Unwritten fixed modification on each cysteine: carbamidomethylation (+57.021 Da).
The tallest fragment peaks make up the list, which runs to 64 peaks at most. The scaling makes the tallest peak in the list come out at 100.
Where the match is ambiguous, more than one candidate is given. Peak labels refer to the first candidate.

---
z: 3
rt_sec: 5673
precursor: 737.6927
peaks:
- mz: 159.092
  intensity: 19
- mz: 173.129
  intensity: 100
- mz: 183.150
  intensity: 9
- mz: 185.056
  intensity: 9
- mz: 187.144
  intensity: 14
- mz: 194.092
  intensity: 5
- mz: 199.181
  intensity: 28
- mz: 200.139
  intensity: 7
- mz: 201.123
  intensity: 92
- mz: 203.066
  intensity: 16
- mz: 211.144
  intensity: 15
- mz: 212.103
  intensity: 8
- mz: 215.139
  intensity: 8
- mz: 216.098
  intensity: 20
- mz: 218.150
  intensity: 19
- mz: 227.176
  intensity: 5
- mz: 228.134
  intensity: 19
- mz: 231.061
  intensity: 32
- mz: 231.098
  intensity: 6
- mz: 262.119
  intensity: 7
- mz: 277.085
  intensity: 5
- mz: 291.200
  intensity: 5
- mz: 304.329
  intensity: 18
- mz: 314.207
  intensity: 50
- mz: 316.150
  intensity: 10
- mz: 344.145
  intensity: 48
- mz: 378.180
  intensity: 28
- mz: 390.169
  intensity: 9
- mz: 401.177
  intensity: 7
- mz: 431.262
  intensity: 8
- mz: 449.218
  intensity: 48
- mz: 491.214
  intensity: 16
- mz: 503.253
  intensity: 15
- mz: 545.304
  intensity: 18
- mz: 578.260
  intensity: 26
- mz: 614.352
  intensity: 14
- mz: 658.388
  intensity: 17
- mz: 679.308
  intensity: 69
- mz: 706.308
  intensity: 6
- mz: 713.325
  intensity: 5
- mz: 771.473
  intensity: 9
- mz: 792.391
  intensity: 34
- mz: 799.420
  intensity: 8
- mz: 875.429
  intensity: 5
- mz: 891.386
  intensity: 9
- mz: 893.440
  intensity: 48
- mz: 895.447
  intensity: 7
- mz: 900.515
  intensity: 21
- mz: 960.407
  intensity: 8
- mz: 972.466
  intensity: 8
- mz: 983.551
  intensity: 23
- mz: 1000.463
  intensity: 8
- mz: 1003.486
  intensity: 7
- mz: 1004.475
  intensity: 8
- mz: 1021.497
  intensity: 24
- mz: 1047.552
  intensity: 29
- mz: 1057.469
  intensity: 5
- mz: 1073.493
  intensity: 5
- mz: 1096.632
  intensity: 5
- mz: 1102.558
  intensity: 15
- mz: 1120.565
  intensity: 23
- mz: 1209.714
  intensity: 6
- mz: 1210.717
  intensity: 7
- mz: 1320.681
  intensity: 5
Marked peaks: y2 (218.150) | y3 (378.180) | y4 (449.218) | y5 (578.260) | y6 (679.308) | y7 (792.391) | y8 (893.440) | y9 (1021.497) | y10 (1120.565) | y12 (1320.681) | b2 (231.061) | b3 (344.145) | b4 (491.214) | b6 (706.308) | b8 (891.386) | y2-H2O (200.139) | y2-NH3 (201.123) | y8-H2O (875.429) | y9-H2O (1003.486) | y9-NH3 (1004.475) | y10-H2O (1102.558) | b9-H2O (960.407) | b10-H2O (1073.493) | a2 (203.066) | a3 (316.150) | internal-TL-CO (187.144) | internal-TL (215.139) | internal-NT (216.098) | internal-VQ (228.134) | internal-TE (231.098) | internal-FN (262.119) | internal-NTNA (401.177)
Best candidate: DDLFNTNASIVQTLTEACAK
P(correct): 0.99
Also possible: nothing close
Mods: only the fixed ones
Theoretical neutral mass: 2210.0525 Da
Mass error: +1.7 ppm
Share of listed intensity explained: 58%
Measured neutral mass: 2210.056 Da
Residues the ladder does not order: N5-T6, N7-A8, S9-I10, A19-K20

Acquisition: Digestion was done with trypsin. What were the spectra measured on? Q Exactive.